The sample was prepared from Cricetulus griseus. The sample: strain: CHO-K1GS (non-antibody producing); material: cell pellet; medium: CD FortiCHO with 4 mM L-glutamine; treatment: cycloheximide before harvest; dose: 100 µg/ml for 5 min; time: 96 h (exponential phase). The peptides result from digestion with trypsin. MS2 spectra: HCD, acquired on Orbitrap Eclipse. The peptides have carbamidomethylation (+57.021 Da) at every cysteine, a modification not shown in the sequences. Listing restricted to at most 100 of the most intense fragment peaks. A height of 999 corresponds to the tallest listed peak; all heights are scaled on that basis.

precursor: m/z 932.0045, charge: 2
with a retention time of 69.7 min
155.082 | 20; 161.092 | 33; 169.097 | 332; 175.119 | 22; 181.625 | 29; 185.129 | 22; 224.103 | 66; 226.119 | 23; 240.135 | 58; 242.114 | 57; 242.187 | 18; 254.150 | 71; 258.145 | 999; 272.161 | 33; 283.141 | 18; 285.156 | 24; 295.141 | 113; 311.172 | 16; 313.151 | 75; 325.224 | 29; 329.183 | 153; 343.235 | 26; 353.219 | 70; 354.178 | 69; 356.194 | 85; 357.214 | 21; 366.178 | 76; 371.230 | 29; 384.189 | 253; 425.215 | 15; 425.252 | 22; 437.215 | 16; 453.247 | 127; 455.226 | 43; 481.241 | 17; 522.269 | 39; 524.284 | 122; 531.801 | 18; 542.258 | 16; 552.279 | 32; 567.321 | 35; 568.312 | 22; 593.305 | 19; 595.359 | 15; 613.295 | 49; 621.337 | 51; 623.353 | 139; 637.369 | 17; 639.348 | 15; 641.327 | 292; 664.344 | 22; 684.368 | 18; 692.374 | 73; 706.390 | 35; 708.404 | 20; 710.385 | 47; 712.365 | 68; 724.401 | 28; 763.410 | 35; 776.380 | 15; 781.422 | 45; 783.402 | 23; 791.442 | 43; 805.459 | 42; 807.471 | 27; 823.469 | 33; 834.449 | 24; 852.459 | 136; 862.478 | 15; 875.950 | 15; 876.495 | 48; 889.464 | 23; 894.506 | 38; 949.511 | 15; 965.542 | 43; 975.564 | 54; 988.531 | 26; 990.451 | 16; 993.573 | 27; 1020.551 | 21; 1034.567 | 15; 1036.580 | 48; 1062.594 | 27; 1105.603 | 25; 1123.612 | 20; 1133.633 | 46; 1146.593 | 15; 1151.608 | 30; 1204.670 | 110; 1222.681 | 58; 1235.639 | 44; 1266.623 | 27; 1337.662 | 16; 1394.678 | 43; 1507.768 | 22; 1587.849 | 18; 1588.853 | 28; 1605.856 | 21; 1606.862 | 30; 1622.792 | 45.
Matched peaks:
y3+	258.145
int. PA	169.097
y8+	641.327
int. PGSAA	384.189
y4+	329.183
int. PAGGAV	453.247
b15-H2O+	1204.670
int. APGS	313.151
b3-H2O+	254.150
b4-H2O+	353.219
int. PAGGA	354.178
y9+	712.365
int. PGS-H2O	224.103
y3-H2O+	240.135
b15+	1222.681
int. PGS	242.114
b12-H2O+	975.564
b11-H2O+	876.495
b14-H2O+	1133.633
b10-H2O+	805.459
b11+	894.506
b9-H2O+	706.390
b3+	272.161
b10+	823.469
y2+	161.092
b20+ M+1	1606.862
b4+	371.230
b9+	724.401
b20-H2O+ M+1	1588.853
b13-H2O+	1062.594
b12+	993.573
a4+	343.235
int. GGAV	285.156
y10+	783.402
int. PAG	226.119
b2+	185.129
int. VAVS	357.214
b20+	1605.856
int. PG	155.082
int. PAGG	283.141
b20-H2O+	1587.849
int. PGSAAP	481.241
y4-H2O+	311.172
Peptide matches: {"LASVPAGGAVAVSAAPGSAAPAA": 0.99}
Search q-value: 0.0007
Protein's organism: Cricetulus griseus
Precursor neutral mass: 1861.994 Da
Peptide ends: one end was not made by the enzyme
Order not fixed by the main ion series: L1-A2, P5-A9, P16-A19